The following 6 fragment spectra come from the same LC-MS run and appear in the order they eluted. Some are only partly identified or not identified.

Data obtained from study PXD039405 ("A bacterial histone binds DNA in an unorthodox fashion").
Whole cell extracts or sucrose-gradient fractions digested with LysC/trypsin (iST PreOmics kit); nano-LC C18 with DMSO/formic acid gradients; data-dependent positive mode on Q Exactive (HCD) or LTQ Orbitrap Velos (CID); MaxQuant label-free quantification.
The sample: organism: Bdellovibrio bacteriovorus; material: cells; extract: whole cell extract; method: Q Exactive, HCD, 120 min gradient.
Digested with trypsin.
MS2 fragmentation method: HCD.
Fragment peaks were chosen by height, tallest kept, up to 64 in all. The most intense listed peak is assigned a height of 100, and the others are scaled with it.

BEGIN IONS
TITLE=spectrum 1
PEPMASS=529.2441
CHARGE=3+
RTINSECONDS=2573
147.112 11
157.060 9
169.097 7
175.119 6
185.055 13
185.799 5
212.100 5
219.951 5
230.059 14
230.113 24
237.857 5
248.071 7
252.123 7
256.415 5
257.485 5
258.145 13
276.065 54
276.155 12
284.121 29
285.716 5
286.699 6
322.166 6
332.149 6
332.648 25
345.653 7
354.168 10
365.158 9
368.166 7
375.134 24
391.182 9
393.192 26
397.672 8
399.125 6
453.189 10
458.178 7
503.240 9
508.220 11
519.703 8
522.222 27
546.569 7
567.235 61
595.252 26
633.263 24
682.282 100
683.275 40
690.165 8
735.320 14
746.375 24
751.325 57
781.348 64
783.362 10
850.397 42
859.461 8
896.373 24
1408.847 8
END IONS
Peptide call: M[Oxidation]PAHNPAVTQMDEK picked at isotope +1
How sure: 0.98
Also possible: none in contention
Modifications: oxidation on M1
Labelled peaks: 567.24 b5, 751.33 y6, 850.40 y7, 284.12 b5 2+, 522.22 y4, 332.65 b6 2+, 375.13 int QMD, 633.26 y5-NH3, 735.32 b7, 258.15 y2-H2O, 276.16 y2, 147.11 y1, 453.19 b4, 391.18 y3, 368.17 b7 2+

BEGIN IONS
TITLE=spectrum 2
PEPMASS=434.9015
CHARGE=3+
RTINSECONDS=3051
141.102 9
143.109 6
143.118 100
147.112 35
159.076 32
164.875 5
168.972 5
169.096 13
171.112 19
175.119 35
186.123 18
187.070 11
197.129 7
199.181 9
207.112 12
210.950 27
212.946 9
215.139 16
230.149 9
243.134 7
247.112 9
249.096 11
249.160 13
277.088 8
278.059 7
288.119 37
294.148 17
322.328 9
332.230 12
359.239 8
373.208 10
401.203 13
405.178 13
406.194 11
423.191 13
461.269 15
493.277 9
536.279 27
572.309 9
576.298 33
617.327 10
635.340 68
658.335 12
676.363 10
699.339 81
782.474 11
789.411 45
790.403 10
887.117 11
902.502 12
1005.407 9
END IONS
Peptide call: TGEIINVDEK[Carbamidomethyl]K
How sure: 0.70
Also possible: something else, 0.30
Labelled peaks: 789.41 y6, 288.12 b3, 147.11 y1, 576.30 y4, 159.08 b2, 461.27 y3, 401.20 b4, 658.34 y5-NH3, 902.50 y7, 332.23 y2, 373.21 a4

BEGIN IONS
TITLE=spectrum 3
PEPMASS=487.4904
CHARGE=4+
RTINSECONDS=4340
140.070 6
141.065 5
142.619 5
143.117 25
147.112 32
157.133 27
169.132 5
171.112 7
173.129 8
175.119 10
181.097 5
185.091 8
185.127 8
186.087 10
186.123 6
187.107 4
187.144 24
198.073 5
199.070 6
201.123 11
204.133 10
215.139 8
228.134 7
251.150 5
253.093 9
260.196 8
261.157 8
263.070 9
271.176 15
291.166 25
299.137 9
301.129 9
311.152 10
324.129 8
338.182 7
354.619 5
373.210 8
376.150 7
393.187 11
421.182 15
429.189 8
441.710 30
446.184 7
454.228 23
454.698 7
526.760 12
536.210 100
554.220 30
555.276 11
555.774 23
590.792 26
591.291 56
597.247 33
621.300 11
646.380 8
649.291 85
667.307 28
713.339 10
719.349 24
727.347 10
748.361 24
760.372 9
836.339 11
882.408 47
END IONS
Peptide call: ETAHDIVAGGIYQHYSGK picked at isotope +1
How sure: 0.99
Also possible: none in contention
Modifications: none
Labelled peaks: 536.21 b5-H2O, 649.29 b6-H2O, 591.29 y5, 882.41 y7, 147.11 y1, 554.22 b5, 441.71 y7 2+, 667.31 b6, 590.79 y11 2+, 291.17 y3, 143.12 int VA-CO, 748.36 b7-H2O, 719.35 y6, 555.77 y10 2+ M+1, 454.23 y4, 421.18 b4-H2O, 526.76 y9 2+, 555.28 y10 2+, 204.13 y2, 186.09 int AGG, 301.13 int HY, 253.09 int HD, 429.19 int YQH, 324.13 int AHD, 171.11 int VA, 228.13 int VAG, 186.12 y2-H2O, 187.11 y2-NH3

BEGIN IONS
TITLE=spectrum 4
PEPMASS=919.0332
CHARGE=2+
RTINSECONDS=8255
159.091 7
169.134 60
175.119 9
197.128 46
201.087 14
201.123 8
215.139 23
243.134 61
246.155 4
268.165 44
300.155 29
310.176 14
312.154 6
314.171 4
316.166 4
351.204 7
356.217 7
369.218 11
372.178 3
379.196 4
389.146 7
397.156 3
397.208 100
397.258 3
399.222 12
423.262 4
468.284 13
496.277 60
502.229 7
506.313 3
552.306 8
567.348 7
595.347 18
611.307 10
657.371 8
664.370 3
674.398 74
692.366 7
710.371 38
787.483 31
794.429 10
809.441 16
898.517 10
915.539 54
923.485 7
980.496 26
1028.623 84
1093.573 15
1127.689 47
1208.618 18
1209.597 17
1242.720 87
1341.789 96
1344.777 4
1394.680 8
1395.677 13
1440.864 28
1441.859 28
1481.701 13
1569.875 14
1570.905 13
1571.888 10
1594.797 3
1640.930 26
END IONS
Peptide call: PVAEVVDVIQLPAFLAR
How sure: 0.99
Also possible: none in contention
Modifications: none
Labelled peaks: 397.21 b4, 1341.79 y12, 1242.72 y11, 1028.62 y9, 674.40 y6, 496.28 b5, 169.13 a2, 915.54 y8, 1127.69 y10, 197.13 b2, 268.17 b3, 710.37 b7, 787.48 y7, 300.16 int VAE, 1441.86 y13 M+1, 1440.86 y13, 1640.93 y15, 595.35 b6, 809.44 b8, 201.09 int AE, 468.28 a5, 399.22 int VAEV, 898.52 y8-NH3, 175.12 y1, 657.37 y6-NH3, 567.35 a6, 692.37 b7-H2O, 314.17 int VVD, 316.17 int PAF, 246.16 y2, 379.20 b4-H2O, 506.31 y4

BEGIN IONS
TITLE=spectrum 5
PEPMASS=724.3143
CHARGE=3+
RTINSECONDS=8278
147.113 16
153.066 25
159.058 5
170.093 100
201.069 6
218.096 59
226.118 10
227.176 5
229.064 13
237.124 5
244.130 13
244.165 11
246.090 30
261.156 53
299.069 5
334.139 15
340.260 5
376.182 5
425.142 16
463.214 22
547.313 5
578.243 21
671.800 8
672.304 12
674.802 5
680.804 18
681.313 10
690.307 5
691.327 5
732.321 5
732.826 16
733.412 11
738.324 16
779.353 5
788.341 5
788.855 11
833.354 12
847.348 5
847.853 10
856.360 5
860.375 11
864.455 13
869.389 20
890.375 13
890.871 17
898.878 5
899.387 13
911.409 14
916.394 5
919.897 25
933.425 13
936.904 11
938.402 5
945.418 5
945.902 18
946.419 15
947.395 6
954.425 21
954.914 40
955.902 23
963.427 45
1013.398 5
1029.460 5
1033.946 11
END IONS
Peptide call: NMSTYVDYIINQIDSDNK, carrying a calcium ion in place of two protons (+37.947 Da) at an undetermined site
How sure: 0.90
Also possible: none in contention
Labelled peaks: 218.10 a2, 261.16 y2, 963.43 y16 2+, 954.91 y16-NH3 2+, 246.09 b2, 463.21 y4, 578.24 y5, 954.43 y16-H2O 2+, 869.39 y14 2+, 147.11 y1, 738.32 y12 2+, 933.43 y8, 244.13 y2-NH3, 229.06 b2-NH3, 860.38 y14-H2O 2+, 227.18 int II, 376.18 y3, 691.33 y6, 916.39 y8-NH3

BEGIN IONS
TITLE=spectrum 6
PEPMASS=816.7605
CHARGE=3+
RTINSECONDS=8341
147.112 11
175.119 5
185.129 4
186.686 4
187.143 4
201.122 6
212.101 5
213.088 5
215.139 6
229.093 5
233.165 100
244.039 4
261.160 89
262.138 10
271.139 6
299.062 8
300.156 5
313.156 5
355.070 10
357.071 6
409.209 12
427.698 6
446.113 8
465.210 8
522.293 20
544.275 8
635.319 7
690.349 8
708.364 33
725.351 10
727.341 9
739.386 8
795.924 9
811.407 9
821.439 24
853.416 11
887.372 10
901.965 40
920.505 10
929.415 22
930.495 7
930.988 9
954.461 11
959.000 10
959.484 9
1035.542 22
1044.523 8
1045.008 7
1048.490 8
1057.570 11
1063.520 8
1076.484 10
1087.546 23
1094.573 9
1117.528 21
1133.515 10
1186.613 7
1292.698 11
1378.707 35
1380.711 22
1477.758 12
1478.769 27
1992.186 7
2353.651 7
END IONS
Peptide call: LFVGNGGPN[Deamidated]LVSSFHVIGEIFDK picked at isotope +1
How sure: 0.90
Also possible: none in contention
Modifications: deamidation on N9
Labelled peaks: 233.17 a2, 261.16 b2, 901.97 y16 2+, 1378.71 y12, 708.36 y6, 1478.77 y13 M+1, 821.44 y7, 522.29 y4, 1477.76 y13, 409.21 y3, 147.11 y1, 1057.57 y9, 959.00 y18 2+, 725.35 b8-NH3, 262.14 y2, 920.51 y8, 795.92 y14 2+, 1044.52 y20 2+, 739.39 y13 2+, 690.35 y6-H2O, 1186.61 y10-H2O, 930.50 y17 2+, 271.14 int VGN, 229.09 int GNG, 300.16 int IGE, 213.09 int PN[Deamidated], 212.10 int GGP